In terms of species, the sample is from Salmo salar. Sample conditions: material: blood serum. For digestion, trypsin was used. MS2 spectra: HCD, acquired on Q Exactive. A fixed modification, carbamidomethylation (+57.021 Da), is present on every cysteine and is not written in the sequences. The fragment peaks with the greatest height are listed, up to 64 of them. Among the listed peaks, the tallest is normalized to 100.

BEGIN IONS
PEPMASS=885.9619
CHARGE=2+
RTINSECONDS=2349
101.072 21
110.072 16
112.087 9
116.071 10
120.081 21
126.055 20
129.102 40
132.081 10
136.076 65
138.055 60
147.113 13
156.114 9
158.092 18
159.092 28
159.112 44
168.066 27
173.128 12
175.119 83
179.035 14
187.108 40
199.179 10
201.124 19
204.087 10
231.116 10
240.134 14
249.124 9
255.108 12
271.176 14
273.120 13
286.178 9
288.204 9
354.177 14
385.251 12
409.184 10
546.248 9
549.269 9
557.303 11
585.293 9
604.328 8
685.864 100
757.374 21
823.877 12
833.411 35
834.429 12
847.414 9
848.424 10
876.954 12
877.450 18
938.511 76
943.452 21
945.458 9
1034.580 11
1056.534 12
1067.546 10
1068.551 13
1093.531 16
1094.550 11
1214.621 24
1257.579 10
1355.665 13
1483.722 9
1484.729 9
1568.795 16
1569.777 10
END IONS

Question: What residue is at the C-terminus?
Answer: Arginine, symbol R.

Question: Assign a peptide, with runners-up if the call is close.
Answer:
#1 SVVDRFEPYYVQIR [0.99]

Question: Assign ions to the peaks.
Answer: y10^2 at 685.864, y1 at 175.119, y7 at 938.511, imm(Y) at 136.076, a2 at 159.112, b2 at 187.108, b7 at 833.411, y9 at 1214.621, imm(F) at 120.081, imm(Q) at 101.072, y1-17 at 158.092, parent-17^2 at 877.450, b9 at 1093.531, y2-17 at 271.176, b11 at 1355.665, parent-18^2 at 876.954, b5 at 557.303, y8 at 1067.546, b12 M+1 at 1484.729, imm(R-17) at 112.087, b3 at 286.178, b12 at 1483.722, y2 at 288.204

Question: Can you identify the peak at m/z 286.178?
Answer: At m/z 286.178: b3, corresponding to the first 3 residues (SVV), charge 1+.

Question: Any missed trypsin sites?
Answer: The missed-cleavage count is 1, with no cut after R5.

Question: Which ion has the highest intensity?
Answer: m/z: 685.864 | Ion: y10^2 | Description: the last 10 residues (RFEPYYVQIR), charge 2+